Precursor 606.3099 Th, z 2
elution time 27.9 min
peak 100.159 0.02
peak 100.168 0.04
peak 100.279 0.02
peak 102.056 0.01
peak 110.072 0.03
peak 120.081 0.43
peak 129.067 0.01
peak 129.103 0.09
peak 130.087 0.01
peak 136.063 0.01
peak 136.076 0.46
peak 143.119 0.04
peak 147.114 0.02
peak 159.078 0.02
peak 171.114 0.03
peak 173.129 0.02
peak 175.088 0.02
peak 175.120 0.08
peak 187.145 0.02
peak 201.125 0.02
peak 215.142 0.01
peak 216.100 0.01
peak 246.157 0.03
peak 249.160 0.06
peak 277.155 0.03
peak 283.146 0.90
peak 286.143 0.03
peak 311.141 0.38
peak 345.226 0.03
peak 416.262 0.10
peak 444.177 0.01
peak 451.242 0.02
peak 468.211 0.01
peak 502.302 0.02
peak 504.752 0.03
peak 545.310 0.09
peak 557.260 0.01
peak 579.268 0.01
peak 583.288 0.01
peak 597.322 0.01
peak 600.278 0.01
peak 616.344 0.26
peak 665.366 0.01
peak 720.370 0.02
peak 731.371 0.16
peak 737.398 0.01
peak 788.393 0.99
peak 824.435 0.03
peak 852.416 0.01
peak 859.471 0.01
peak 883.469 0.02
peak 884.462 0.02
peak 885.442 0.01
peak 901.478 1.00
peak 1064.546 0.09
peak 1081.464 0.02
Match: FYLGDAEAVAR (almost certain, 99%)
Elemental formula: C55H82N14O17
Theoretical neutral mass: 1210.5982 Da
Precursor mass error: +5.8 ppm
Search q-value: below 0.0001
Residues the ladder does not order: none
Explained peaks:
102.06: E immonium
120.08: F immonium
136.08: Y immonium
143.12: LG-CO internal
171.11: LG internal
175.12: y1
246.16: y2
249.16: YL-CO internal
277.16: YL internal
283.15: a2
286.14: LGD internal
311.14: b2
345.23: y3
416.26: y4
451.24: y9^2
545.31: y5
616.34: y6
731.37: y7
788.39: y8
883.47: y9-H2O
901.48: y9
1064.55: y10

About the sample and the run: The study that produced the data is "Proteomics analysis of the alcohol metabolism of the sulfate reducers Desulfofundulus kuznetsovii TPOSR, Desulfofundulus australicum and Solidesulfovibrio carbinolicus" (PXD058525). The sample: material: cells; genotype: wild type; treatment: electron donor: methanol; dose: 20 mM; medium: sulfate basal medium with cobalt and vitamin B12; time: mid-exponential phase. The digesting enzyme was trypsin. Note that the data were acquired on Orbitrap Exploris 480 with HCD fragmentation.